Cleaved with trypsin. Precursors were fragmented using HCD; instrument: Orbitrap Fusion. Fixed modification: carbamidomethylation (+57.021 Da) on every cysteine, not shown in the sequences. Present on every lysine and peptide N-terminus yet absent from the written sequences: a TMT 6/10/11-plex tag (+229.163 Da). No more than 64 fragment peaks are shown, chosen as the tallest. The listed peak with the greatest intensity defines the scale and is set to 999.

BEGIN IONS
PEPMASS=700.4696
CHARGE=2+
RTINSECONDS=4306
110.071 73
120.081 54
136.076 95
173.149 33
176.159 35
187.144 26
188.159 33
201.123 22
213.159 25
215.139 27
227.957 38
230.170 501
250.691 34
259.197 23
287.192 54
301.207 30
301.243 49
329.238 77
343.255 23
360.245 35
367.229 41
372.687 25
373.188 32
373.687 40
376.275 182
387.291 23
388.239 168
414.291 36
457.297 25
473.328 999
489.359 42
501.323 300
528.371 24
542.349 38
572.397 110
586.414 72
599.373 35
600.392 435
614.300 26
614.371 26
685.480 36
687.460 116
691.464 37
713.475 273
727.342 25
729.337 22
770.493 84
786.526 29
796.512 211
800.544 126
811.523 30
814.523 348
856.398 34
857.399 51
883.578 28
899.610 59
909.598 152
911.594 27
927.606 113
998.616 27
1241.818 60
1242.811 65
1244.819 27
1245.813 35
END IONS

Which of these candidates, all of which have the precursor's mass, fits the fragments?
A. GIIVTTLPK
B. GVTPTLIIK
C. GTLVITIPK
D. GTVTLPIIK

GTLVITIPK, choice C.

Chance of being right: 0.99
Peak identities:
187.144,int(TL-CO)
213.159,int(LV)
215.139,int(TL)
230.170,whole tag
259.197,a1
287.192,b1
360.245,a2
376.275,y1
388.239,b2
473.328,y2
501.323,b3
572.397,a4
586.414,y3
600.392,b4
685.480,a5
687.460,y4
691.464,precursor-H2O++
713.475,b5
786.526,a6
796.512,b6-H2O
800.544,y5
814.523,b6
899.610,y6
909.598,b7-H2O
927.606,b7